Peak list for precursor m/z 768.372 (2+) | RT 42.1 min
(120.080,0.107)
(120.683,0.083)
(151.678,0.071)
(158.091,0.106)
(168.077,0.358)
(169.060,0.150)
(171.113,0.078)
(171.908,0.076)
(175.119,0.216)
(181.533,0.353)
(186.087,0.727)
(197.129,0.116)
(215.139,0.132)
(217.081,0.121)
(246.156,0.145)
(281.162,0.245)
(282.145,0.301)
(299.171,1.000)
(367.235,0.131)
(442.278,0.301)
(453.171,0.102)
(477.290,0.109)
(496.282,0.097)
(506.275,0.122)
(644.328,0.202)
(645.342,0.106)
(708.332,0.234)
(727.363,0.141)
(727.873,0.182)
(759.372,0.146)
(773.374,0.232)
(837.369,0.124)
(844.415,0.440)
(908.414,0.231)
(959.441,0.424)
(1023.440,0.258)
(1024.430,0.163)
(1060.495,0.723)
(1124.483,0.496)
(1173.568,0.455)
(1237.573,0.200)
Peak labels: y1 = 175.119; y2 = 246.156; y4 = 506.275; y6 = 708.332; y7 = 837.369; y8 = 908.414; y9 = 1023.440; y10 = 1124.483; y11 = 1237.573; b2 = 186.087; b3 = 299.171; y4-CH4SO = 442.278; y7-CH4SO = 773.374; y8-CH4SO = 844.415; y9-CH4SO = 959.441; y10-CH4SO = 1060.495; y11-CH4SO = 1173.568; b2-H2O = 168.077; b2-NH3 = 169.060; b3-H2O = 281.162; b3-NH3 = 282.145; a2 = 158.091; prec-H2O(2+) = 759.372; internal GI = 171.113; internal LT-H2O = 197.129; internal LT = 215.139; internal TD = 217.081
Likeliest peptide: QGILTDAESDLM[+15.9949]AR
P(correct): 99%
Chemical formula: C62H106N18O25S; Calculated mass: 1534.7297 Da; Explained intensity: 81%; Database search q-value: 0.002; Measured neutral mass: 1534.729 Da

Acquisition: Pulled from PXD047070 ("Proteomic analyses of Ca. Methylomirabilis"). The sample derives from Methylomirabilis (SeqCode). The sample: treatment: methane-dependent complete denitrification; method: LC-MS/MS data-dependent acquisition. Proteins were subjected to digestion with trypsin. The experiment used HCD for fragmentation.